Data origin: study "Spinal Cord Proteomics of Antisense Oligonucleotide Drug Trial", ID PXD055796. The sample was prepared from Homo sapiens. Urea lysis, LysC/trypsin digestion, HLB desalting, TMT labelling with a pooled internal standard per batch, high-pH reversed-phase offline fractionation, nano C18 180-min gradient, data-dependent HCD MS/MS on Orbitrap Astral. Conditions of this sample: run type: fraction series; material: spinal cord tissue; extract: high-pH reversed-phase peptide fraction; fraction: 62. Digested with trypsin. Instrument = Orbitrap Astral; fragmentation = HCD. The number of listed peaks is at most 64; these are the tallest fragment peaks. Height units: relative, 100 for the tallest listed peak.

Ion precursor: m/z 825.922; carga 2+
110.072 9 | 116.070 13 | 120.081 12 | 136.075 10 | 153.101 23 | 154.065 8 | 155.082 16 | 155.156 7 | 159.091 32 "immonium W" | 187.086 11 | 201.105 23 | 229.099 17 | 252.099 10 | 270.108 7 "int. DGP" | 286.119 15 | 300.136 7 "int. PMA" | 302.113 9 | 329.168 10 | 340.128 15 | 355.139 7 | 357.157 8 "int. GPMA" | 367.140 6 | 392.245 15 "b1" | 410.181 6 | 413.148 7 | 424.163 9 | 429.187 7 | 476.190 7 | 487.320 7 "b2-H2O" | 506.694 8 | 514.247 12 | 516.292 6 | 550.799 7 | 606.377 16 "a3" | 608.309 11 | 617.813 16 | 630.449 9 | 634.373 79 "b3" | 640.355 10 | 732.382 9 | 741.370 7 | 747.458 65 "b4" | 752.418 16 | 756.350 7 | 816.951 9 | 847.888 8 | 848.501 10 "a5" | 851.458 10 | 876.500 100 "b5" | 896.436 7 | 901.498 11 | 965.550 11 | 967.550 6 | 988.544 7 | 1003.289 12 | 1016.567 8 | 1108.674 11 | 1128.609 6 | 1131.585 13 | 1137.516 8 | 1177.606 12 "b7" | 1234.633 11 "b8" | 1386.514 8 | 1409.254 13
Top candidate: [TMTpro]-SIELEWDGPMAV (0.99)
PTMs: a TMTpro tag on the N-terminus
Monoisotopic mass: 1649.8295 Da
Matched intensity: 41%
From protein: Tenascin-R (TNR, Q92752)